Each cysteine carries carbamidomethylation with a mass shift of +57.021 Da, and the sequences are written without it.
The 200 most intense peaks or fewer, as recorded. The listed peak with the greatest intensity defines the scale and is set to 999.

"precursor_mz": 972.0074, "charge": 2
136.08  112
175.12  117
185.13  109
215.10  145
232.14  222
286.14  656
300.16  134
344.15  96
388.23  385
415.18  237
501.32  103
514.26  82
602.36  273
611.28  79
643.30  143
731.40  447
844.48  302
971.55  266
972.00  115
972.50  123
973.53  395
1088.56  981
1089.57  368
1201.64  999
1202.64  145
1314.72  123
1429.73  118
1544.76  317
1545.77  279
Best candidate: VDALDDLLDEIETLGVGR (99%)
Chemical formula: C83H139N21O32
Error: +5.5 ppm
Intensity explained: 80%
Bond coverage: 13 of 17
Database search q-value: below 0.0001
Precursor neutral mass: 1942.000 Da
Fragment annotation: y1+ = 175.12; y2+ = 232.14; y4+ = 388.23; y5+ = 501.32; y6+ = 602.36; y7+ = 731.40; y8+ = 844.48; y10+ = 1088.56; y11+ = 1201.64; y12+ = 1314.72; y13+ = 1429.73; b2+ = 215.10; b3+ = 286.14; b5+ = 514.26; precursor++ = 972.00; AL internal = 185.13; DAL internal = 300.16; LDD internal = 344.15; DALD internal = 415.18; precursor++ iso1 = 972.50; y10+ iso1 = 1089.57; y11+ iso1 = 1202.64

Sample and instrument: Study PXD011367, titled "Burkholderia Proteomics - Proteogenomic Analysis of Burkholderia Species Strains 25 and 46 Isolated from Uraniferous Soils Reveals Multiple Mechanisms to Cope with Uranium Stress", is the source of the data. The sample comes from Burkholderia sp. H5.7(2011). Proteolysis was carried out with trypsin. Instrument of acquisition: Q Exactive.